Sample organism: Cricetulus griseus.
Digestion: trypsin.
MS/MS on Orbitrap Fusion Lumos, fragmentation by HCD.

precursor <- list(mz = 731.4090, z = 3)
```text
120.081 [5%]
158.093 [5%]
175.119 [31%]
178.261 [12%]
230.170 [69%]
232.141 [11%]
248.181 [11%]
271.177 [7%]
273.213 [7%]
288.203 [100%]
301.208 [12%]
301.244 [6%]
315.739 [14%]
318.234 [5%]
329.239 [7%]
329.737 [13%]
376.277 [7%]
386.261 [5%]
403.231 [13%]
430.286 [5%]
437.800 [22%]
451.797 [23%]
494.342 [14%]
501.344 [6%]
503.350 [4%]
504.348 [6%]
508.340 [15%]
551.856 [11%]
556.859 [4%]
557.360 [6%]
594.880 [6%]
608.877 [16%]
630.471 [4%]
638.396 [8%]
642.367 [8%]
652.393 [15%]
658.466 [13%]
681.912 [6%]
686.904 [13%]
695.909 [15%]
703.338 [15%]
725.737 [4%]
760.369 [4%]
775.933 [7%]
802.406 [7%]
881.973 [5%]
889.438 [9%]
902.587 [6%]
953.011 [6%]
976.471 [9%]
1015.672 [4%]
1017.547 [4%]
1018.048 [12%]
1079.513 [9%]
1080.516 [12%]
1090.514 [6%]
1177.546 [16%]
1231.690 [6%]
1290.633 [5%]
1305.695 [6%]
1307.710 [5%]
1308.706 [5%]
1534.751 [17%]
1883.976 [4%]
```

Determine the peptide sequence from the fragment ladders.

Given a precursor m/z of 731.4090 and a charge of 3+, the neutral mass equals 2191.205 Da.

We read the y series from the C-terminus, starting from water plus a proton (19.018):
y1 175.119: +156.101 = R
y2 288.203: +113.084 = L/I
y3 403.231: +115.028 = D
y? 703.338: +300.107 = possibly H + Y, or N + W (order not shown)
y? 802.406: +99.068 = V
y? 889.438: +87.032 = S
y? 976.471: +87.033 = S
y? 1090.514: +114.043 = N
y? 1177.546: +87.032 = S
y? 1290.633: +113.087 = L/I
y? 1534.751: +244.118 = possibly F + P, or L/I + M (order not shown)
Gap between the last y ion and the whole peptide (MH+): 657.46 = possibly A + K(+229.16), after taking off the terminal +229.16 (order not shown)

b series (read from the N-terminus; start 1.007, a proton):
b1 301.208: +300.201 = A with the terminal +229.16
b2 658.466: +357.258 = K(+229.16)
b4 902.587: +244.121 = possibly F + P, or L/I + M (order not shown)
b5 1015.672: +113.085 = L/I

Putting the steps together: (tmt)-AK(tmt)[244.121]LSNSSV[300.107]DLR. This is not a full sequence. L is written for L/I.

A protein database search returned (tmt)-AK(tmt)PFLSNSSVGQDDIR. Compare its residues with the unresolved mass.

- PF: calculated 244.121, observed 244.121
- GQD: calculated 300.107, observed 300.107
Calculated mass 2191.200 Da; observed 2191.205 Da.

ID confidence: almost certain
Annotation: 120.081 immonium F, 158.093 y1-NH3, 175.119 y1, 230.170 whole tag, 271.177 y2-NH3, 273.213 a1, 288.203 y2, 301.208 b1, 329.737 b2²⁺, 403.231 y3, 451.797 b4²⁺, 508.340 b5²⁺, 551.856 b6²⁺, 608.877 b7²⁺, 630.471 a2, 652.393 b8²⁺, 658.466 b2, 686.904 b9-H2O²⁺, 695.909 b9²⁺, 703.338 y6, 725.737 prec-NH3³⁺, 802.406 y7, 889.438 y8, 902.587 b4, 953.011 b14²⁺, 976.471 y9, 1015.672 b5, 1090.514 y10, 1177.546 y11, 1290.633 y12, 1534.751 y14